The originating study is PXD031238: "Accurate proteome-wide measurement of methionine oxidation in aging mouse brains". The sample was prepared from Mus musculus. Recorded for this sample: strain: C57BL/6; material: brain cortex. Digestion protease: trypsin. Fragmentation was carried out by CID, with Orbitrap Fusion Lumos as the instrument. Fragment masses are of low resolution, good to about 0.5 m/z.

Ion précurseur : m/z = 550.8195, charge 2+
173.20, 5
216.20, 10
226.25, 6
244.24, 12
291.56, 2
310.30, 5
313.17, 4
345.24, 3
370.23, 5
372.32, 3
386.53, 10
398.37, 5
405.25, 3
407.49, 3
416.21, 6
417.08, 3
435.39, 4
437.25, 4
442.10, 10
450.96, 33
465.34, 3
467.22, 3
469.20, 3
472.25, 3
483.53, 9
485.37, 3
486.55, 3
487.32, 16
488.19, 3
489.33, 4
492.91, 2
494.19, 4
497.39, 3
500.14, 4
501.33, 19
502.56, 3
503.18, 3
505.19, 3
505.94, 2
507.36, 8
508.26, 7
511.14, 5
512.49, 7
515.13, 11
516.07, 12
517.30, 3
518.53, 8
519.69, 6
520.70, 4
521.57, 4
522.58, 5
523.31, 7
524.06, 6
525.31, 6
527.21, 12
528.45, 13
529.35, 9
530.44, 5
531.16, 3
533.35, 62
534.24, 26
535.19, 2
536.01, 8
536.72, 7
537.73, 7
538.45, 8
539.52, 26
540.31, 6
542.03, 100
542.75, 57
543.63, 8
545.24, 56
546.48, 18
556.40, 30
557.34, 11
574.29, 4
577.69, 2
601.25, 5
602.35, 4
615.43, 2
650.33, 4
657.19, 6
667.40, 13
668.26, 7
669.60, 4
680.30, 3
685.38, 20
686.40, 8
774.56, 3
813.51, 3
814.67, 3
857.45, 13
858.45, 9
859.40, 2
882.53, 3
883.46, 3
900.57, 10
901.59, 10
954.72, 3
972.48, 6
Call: SLSKEPSKPK (almost certain)
PTMs: none
Elemental formula: C48H85N13O16
Theoretical neutral mass: 1099.6237 Da
Matched intensity: 43%
Backbone bonds with an ion: 6 of 9
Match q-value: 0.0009
Source protein: Neurofilament heavy polypeptide (Nefh, P19246)
Residues: 1050-1059
Matched peaks: 173.20 = a2 | 244.24 = y2 | 372.32 = y3 | 416.21 = b4 | 450.96 = y8 2+ | 527.21 = b5-H2O | 542.03 = parent-H2O 2+ | 542.75 = parent-NH3 2+ | 545.24 = b5 | 556.40 = y5 | 557.34 = y5 isotope | 667.40 = y6-H2O | 668.26 = y6-H2O isotope | 685.38 = y6 | 686.40 = y6 isotope | 813.51 = y7 | 857.45 = b8 | 858.45 = b8 isotope | 882.53 = y8-H2O | 900.57 = y8